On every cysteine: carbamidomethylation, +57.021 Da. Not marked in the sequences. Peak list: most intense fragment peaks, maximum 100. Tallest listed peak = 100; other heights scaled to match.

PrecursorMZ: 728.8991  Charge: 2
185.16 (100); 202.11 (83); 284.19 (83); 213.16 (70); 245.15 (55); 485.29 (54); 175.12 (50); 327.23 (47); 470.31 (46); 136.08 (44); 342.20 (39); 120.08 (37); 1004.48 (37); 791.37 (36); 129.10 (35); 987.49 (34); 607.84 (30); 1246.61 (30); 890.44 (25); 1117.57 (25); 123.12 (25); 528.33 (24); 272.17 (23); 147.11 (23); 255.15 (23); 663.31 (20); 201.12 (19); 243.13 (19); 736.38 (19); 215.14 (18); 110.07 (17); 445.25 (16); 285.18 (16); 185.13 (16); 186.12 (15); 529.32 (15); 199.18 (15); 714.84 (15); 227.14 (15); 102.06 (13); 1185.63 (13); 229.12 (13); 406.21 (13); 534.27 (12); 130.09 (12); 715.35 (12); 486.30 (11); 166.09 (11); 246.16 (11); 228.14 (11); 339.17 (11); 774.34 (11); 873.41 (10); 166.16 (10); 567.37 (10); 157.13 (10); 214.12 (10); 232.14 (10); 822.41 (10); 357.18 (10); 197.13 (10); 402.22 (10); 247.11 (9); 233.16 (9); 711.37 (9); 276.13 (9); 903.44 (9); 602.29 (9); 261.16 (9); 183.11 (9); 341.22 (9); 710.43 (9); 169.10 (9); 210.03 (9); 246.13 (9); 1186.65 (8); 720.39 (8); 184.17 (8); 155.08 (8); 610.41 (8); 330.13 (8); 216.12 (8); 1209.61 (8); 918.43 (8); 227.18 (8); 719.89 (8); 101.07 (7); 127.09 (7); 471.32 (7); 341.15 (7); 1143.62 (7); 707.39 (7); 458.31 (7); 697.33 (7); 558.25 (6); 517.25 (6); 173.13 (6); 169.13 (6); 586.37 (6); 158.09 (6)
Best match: IEMTLRQDVVPR
How sure: 90%
Backbone bonds with an ion: 4 of 11; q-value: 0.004; Protein match: Peptidyl-prolyl cis-trans isomerase (Esi_0014_0052, D8LET8)
Matched peaks: 175.12 = y(1), 272.17 = y(2), 470.31 = y(4), 607.84 = y(10)++, 243.13 = b(2), 987.49 = b(8), 1185.63 = b(10), 158.09 = y(1)-NH3, 255.15 = y(2)-NH3, 215.14 = a(2), 719.89 = prec-H2O++, 720.39 = prec-NH3++, 101.07 = immonium Q, 102.06 = immonium E
Likely interfering peptide: LVELNVQEQCVK/2 at m/z 729.89, with 147.11 = y(1), 213.16 = b(2), 342.20 = b(3), 406.21 = y(3), 534.27 = y(4), 663.31 = y(5), 791.37 = y(6), 890.44 = y(7), 1004.48 = y(8), 1117.57 = y(9), 1246.61 = y(10)

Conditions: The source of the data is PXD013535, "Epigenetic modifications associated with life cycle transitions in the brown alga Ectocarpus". The sample was taken from Ectocarpus siliculosus. Conditions of this sample: strain: Ec32; material: histones from isolated nuclei; extract: acid-extracted histones, SDS-PAGE gel band, protease digest. Proteolysis was carried out with trypsin. Acquisition details: instrument Q Exactive HF-X, fragmentation HCD.